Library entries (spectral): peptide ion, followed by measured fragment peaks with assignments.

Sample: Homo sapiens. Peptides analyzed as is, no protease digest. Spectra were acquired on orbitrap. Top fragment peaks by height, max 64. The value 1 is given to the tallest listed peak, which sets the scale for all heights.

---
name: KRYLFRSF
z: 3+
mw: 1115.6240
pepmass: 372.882
mz: [120.081,120.595,121.102,123.081,125.060,125.096,127.076,129.103,132.102,136.076,153.091,166.087,167.107,169.086,169.123,171.102,185.104,209.129,211.134,249.162,251.151,253.119,262.152,268.178,285.010,287.007,287.151,299.109,305.018,317.176,348.168,355.070,357.068,392.194,403.246,405.263,409.220,424.251,429.268,431.241,516.332,522.305,533.356,544.325,556.289,577.385,604.387,607.347,669.374,685.368,741.446,754.439,781.413,824.446,832.439,839.504,841.468,847.492,865.504,867.489,906.532,952.537,971.515,988.538]
height: [0.682,0.052,0.069,0.113,0.047,0.078,0.061,0.407,0.113,1.000,0.106,0.130,0.053,0.457,0.049,0.057,0.153,0.069,0.055,0.075,0.090,0.067,0.050,0.566,0.234,0.400,0.188,0.053,0.054,0.053,0.069,0.252,0.398,0.103,0.245,0.112,0.433,0.048,0.045,0.233,0.545,0.058,0.104,0.103,0.884,0.055,0.067,0.068,0.171,0.041,0.065,0.064,0.061,0.069,0.110,0.069,0.351,0.089,0.174,0.081,0.084,0.239,0.114,0.436]
ion: ["imm. F",null,null,null,null,null,null,null,null,"imm. Y",null,"y1",null,null,null,null,null,null,null,null,null,"y2",null,"b2-NH3",null,null,null,null,null,null,null,null,null,"y3-NH3",null,null,"y3","b6-NH3++",null,"b3-NH3",null,null,null,"b4-NH3","y4",null,null,null,"y5",null,null,null,null,null,"y6",null,null,"b6-NH3",null,null,null,null,"y7-NH3","y7"]
Assignment confidence: 0.99

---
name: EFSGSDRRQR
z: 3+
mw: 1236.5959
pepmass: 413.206
mz: [120.081,129.103,136.076,145.061,157.109,158.093,175.119,186.092,192.102,204.103,226.156,230.143,231.113,239.151,249.124,254.163,259.108,278.179,278.671,297.168,301.142,303.178,311.146,364.186,370.257,383.744,396.238,400.712,403.201,404.755,405.247,428.729,442.228,442.723,459.280,463.239,472.246,532.252,533.776,560.282,573.361,598.354,615.381,661.326,695.370,783.385,787.383,814.427,840.411,857.435,874.462,901.461,919.473,926.457,934.437,944.469,953.480,961.494,1048.532,1073.524,1090.549,1108.566,1201.586,1219.593]
height: [0.856,0.549,0.132,0.051,0.085,0.034,0.329,0.095,0.030,0.060,0.070,0.054,0.573,0.044,0.327,0.030,0.073,0.061,0.033,0.031,0.040,0.054,0.028,0.040,0.045,0.059,0.055,0.060,0.118,0.031,0.097,0.086,0.042,0.081,0.034,0.069,0.310,0.037,0.044,0.057,0.079,0.277,0.646,0.030,0.092,0.031,0.128,0.096,0.033,0.289,0.120,0.470,0.209,0.355,0.035,1.000,0.096,0.504,0.088,0.161,0.173,0.064,0.103,0.556]
ion: ["imm. F",null,null,"internal SG","y1-H2O","y1-NH3","y1",null,null,null,null,"y3++",null,null,"a2",null,"b2-H2O",null,null,null,null,"y2",null,null,null,null,null,"y6-NH3++",null,null,null,"y7-H2O++",null,null,"y3",null,"y8-H2O++","b9++",null,null,null,"y4-NH3","y4",null,null,null,null,null,null,"y7-NH3","y7",null,null,null,null,"y8-NH3",null,"y8",null,null,"y9-H2O","y9",null,null]
Assignment confidence: 0.99

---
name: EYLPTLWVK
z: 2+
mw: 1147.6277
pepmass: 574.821
mz: [120.081,129.103,130.087,130.136,136.076,141.103,147.113,159.092,171.113,181.098,182.081,183.150,187.144,188.071,199.108,202.087,215.140,220.097,228.171,241.134,246.182,247.108,249.160,257.256,258.161,259.123,265.119,272.176,275.103,284.198,286.156,293.114,294.182,300.171,305.124,311.146,312.192,369.214,385.188,397.282,399.240,401.219,411.203,411.261,425.277,432.261,454.282,470.277,480.259,498.272,500.287,545.346,569.347,579.330,583.362,597.340,611.357,628.383,646.394,656.378,710.424,725.432,743.446,856.531]
height: [0.064,0.157,0.062,0.017,0.266,0.016,0.113,0.111,0.067,0.139,0.011,0.016,0.012,0.011,0.124,0.047,0.028,0.039,0.013,0.014,0.120,0.320,0.018,0.024,0.081,0.023,1.000,0.031,0.097,0.012,0.053,0.268,0.255,0.082,0.014,0.017,0.305,0.017,0.020,0.015,0.025,0.065,0.016,0.012,0.017,0.237,0.057,0.221,0.032,0.277,0.018,0.170,0.059,0.037,0.026,0.158,0.029,0.015,0.246,0.030,0.014,0.038,0.839,0.093]
ion: [null,"y1-H2O","y1-NH3",null,"imm. Y",null,"y1","imm. W","internal PT-CO","internal PT-H2O",null,null,"internal TL-CO",null,"internal PT",null,"internal TL",null,"y2-H2O",null,"y2",null,null,null,"internal WV-CO",null,"a2","internal LW-CO","b2-H2O",null,"internal WV","b2","internal LPT-H2O","internal LW",null,null,"internal LPT",null,null,null,"internal LWV","internal TLW",null,null,"internal LPTL","y3",null,null,null,"internal PTLW","internal TLWV","y4",null,null,null,"internal PTLWV",null,"y5-H2O","y5",null,null,"y6-H2O","y6","y7"]
Assignment confidence: 0.99

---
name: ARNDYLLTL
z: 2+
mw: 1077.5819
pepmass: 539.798
mz: [120.081,129.103,132.102,136.076,152.107,159.092,169.134,184.074,187.145,197.129,199.181,211.119,215.140,216.099,227.176,228.134,230.151,233.150,243.134,249.160,250.119,260.198,277.156,328.223,331.165,361.246,363.670,376.176,376.678,385.232,440.190,457.216,511.373,558.317,576.336,592.283,603.253,619.297,620.280,669.452,687.434,689.423,705.369,716.336,717.370,725.332,732.382,733.365,769.359,801.377,802.511,818.454,825.401,834.417,846.449,870.410,903.471,905.575,919.499,929.485,947.498,964.442,964.615,1077.710]
height: [0.167,0.559,0.251,0.773,0.029,0.027,0.037,0.040,0.131,0.044,0.043,0.068,0.161,0.032,0.040,0.032,0.062,0.382,0.039,0.370,0.038,0.069,0.163,0.048,0.031,0.029,0.052,0.030,0.035,0.035,0.065,0.606,0.028,0.032,0.054,0.229,0.050,0.035,0.808,0.045,0.056,0.062,0.670,0.036,0.028,0.172,0.071,1.000,0.137,0.049,0.083,0.708,0.076,0.035,0.443,0.033,0.050,0.040,0.110,0.104,0.028,0.031,0.109,0.274]
ion: [null,null,"y1","imm. Y",null,null,null,null,null,null,"internal LL-CO","b2-NH3","y2-H2O",null,"internal LL",null,null,"y2",null,"internal YL-CO",null,null,"internal YL","y3-H2O",null,null,null,null,null,null,"b4-NH3","b4",null,null,null,"a5","b5-NH3",null,"b5",null,null,null,"a6","b6-NH3",null,null,null,"b6",null,null,null,"a7",null,null,"b7",null,null,null,"a8","b8-H2O","b8",null,null,null]
Assignment confidence: 0.99

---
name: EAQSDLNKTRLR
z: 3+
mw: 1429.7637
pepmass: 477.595
mz: [120.081,129.103,136.076,155.082,159.114,169.134,171.077,173.093,175.120,181.061,183.077,199.072,201.088,201.124,205.119,209.104,226.083,226.156,227.104,228.135,244.094,257.124,311.136,365.194,399.189,431.189,436.230,458.273,460.279,465.919,495.835,513.351,528.329,542.816,545.304,547.310,589.823,606.846,614.290,656.420,673.449,700.338,709.371,710.373,728.334,735.426,753.442,770.466,787.493,883.553,900.576,917.546,955.497,998.574,1015.601,1085.612,1091.608,1102.635,1194.654,1195.644,1212.672,1213.670,1230.695,1301.733]
height: [0.028,0.336,0.184,0.362,0.030,0.032,0.049,0.158,0.186,0.039,0.182,0.051,0.034,0.035,0.038,0.038,0.061,0.040,0.051,0.033,0.040,0.042,0.049,0.042,0.100,0.028,0.050,0.088,0.096,0.035,0.081,0.043,0.099,0.036,0.028,0.076,0.028,0.062,0.066,0.050,0.086,0.063,0.035,0.080,0.147,0.062,0.077,0.159,0.208,0.107,0.832,0.146,0.072,0.126,0.355,0.170,0.067,1.000,0.042,0.211,0.239,0.867,0.326,0.113]
ion: [null,null,null,null,null,null,null,"a2","y1",null,"b2-H2O",null,"b2",null,null,null,null,null,null,"internal LN",null,null,"b3-H2O",null,null,null,null,null,null,null,null,null,"y4-NH3","y9-H2O++",null,null,null,"y10-H2O++",null,"y5-NH3","y5",null,null,null,null,null,null,"y6-NH3","y6","y7-NH3","y7",null,null,"y8-NH3","y8","y9-NH3",null,"y9",null,null,null,"y10-NH3","y10","y11"]
Assignment confidence: 0.99